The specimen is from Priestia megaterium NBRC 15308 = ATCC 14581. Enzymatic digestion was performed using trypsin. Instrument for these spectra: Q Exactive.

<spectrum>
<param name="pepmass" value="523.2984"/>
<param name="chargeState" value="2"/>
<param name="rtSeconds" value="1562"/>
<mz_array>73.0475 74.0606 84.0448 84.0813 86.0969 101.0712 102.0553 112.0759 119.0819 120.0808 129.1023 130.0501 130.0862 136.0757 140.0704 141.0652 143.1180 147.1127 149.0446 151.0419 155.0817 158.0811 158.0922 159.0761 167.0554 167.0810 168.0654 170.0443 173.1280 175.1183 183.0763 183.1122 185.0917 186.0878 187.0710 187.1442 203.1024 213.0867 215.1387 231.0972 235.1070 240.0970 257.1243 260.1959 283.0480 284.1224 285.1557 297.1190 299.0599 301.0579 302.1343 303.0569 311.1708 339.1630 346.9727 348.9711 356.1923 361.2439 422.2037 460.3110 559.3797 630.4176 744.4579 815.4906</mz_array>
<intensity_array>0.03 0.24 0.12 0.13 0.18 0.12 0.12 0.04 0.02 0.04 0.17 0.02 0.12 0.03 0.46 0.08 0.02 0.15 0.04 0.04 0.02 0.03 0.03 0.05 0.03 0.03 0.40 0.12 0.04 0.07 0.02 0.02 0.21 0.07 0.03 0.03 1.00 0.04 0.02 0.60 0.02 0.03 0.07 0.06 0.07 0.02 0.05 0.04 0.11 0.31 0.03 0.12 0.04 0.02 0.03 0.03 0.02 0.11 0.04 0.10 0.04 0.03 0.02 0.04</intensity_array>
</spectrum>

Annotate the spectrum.
147.1127: y1
260.1959: y2
361.2439: y3
460.3110: y4
559.3797: y5
630.4176: y6
744.4579: y7
815.4906: y8
231.0972: b2
302.1343: b3
129.1023: y1-H2O
130.0862: y1-NH3
213.0867: b2-H2O
284.1224: b3-H2O
74.0606: a1
203.1024: a2
158.0922: AN-CO internal
186.0878: AN internal
187.1442: TI-CO internal
215.1387: TI internal
257.1243: ANA internal
285.1557: NAV internal
356.1923: ANAV internal
84.0448: imm(E-H2O)
84.0813: imm(K-NH3)
86.0969: imm(L/I)
102.0553: imm(E)

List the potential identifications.
TEANAVVTIK (firm, 99%)

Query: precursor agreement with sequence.
Calculation gives m/z 523.2980, hence an error of +0.7 ppm.